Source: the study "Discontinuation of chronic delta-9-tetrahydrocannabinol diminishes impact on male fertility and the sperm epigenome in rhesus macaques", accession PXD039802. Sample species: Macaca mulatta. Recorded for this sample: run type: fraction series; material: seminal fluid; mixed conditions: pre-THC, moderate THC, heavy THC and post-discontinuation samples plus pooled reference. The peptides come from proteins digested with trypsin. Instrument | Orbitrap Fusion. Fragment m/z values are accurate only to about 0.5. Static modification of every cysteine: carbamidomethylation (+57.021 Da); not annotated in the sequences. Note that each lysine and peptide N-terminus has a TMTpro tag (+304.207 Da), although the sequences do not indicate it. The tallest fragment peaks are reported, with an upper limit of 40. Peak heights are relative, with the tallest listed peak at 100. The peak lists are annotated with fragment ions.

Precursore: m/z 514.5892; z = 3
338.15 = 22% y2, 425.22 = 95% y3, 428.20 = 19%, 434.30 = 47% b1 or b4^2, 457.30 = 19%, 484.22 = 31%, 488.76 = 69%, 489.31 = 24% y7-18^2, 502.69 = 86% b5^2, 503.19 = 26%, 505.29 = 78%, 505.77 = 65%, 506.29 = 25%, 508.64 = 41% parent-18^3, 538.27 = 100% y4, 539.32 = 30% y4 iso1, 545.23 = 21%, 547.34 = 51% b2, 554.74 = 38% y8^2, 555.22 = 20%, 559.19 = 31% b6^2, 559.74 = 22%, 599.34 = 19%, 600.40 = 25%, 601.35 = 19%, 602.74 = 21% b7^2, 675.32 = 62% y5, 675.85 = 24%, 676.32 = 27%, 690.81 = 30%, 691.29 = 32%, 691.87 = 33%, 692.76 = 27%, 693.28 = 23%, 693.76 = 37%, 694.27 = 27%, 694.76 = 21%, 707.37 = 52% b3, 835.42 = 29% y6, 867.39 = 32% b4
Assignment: ELCCHLSYR (high, 99%)
Molecular formula: C59[13C]7H105N17[15N]2O19S2
Bond coverage: 7 of 8